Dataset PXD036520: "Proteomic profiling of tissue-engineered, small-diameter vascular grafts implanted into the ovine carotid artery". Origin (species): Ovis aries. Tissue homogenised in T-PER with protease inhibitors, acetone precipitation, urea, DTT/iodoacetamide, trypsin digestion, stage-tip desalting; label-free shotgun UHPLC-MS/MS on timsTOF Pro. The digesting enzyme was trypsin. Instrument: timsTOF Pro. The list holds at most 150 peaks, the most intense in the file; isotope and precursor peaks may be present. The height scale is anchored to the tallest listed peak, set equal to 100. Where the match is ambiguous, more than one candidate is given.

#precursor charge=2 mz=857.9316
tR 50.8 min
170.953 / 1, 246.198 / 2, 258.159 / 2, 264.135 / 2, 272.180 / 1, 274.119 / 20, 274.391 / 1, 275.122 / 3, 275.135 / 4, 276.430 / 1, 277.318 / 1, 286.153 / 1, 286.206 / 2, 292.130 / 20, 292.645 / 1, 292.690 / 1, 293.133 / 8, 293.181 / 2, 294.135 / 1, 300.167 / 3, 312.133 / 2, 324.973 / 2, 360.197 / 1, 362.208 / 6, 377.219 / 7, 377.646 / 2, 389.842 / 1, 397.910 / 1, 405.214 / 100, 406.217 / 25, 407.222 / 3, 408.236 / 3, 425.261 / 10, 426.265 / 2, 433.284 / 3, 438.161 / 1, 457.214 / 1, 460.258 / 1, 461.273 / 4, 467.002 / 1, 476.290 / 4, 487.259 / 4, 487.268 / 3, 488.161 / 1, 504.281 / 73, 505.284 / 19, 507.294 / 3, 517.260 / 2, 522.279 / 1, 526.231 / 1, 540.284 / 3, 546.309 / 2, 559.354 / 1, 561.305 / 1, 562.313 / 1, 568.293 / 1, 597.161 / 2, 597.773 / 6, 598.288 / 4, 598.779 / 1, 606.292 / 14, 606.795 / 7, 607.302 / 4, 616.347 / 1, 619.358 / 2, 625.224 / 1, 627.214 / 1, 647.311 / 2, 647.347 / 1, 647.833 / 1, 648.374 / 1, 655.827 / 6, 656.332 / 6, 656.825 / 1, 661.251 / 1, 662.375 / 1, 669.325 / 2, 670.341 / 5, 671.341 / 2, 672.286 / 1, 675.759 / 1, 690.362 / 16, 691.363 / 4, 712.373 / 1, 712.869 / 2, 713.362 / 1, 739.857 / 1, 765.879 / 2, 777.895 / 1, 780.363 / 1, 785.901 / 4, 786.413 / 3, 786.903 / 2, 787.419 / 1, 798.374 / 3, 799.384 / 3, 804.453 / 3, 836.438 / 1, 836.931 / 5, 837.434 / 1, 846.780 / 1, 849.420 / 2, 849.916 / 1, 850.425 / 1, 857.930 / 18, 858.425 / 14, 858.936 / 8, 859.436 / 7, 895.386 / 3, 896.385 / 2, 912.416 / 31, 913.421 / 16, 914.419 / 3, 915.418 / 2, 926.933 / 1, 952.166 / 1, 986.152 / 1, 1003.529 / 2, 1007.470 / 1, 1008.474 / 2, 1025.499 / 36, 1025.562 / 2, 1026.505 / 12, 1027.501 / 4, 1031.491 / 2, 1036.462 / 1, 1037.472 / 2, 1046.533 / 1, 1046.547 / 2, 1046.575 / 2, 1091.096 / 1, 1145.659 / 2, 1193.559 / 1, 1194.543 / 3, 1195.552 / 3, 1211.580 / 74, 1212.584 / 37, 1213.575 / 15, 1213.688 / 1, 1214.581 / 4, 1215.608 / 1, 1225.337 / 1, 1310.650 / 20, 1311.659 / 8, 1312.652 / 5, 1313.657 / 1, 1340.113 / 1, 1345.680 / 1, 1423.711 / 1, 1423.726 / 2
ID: (+43.01)-TFLVWINEEDHLR (0.90)
Modifications: carbamylation on the N-terminus; Theoretical neutral mass: 1713.8475 Da; Precursor error: +0.7 ppm; Explained intensity: 80%; Cleavages seen: 10 of 12; Measured neutral mass: 1713.849 Da; Order not shown by the fragments: H11-R13
Peak labels:
internal VW-CO 258.159
a2 264.135
b2-H2O 274.119
b2-H2O isotope 275.122
internal VW 286.153
b2 292.130
b2 isotope 293.133
b2 2nd isotope 294.135
a3 377.219
b3 405.214
b3 isotope 406.217
b3 2nd isotope 407.222
y3-NH3 408.236
y3 425.261
y3 isotope 426.265
a4 476.290
internal NEED 488.161
b4 504.281
b4 isotope 505.284
y4-H2O 522.279
y4 540.284
internal FLVW 546.309
y9-NH3(2+) 597.773
y9(2+) 606.292
y9(2+) isotope 606.795
y9(2+) 2nd isotope 607.302
y10-NH3(2+) 647.311
y10(2+) 655.827
y10(2+) isotope 656.332
y5 669.325
b5 690.362
b5 isotope 691.363
y11(2+) 712.373
y11(2+) isotope 712.869
y6-H2O 780.363
y12(2+) 785.901
y6 798.374
y6 isotope 799.384
precursor-NH3(2+) 849.420
precursor-NH3(2+) isotope 849.916
precursor-NH3(2+) 2nd isotope 850.425
precursor(2+) 857.930
precursor(2+) isotope 858.425
y7-NH3 895.386
y7-NH3 isotope 896.385
y7 912.416
y7 isotope 913.421
y7 2nd isotope 914.419
y7 3rd isotope 915.418
y8-NH3 1008.474
y8 1025.499
y8 isotope 1026.505
y8 2nd isotope 1027.501
b8 1046.533
y9-H2O 1193.559
y9-NH3 1194.543
y9-NH3 isotope 1195.552
y9 1211.580
y9 isotope 1212.584
y10 1310.650
y10 isotope 1311.659
y10 2nd isotope 1312.652
y10 3rd isotope 1313.657
y11 1423.726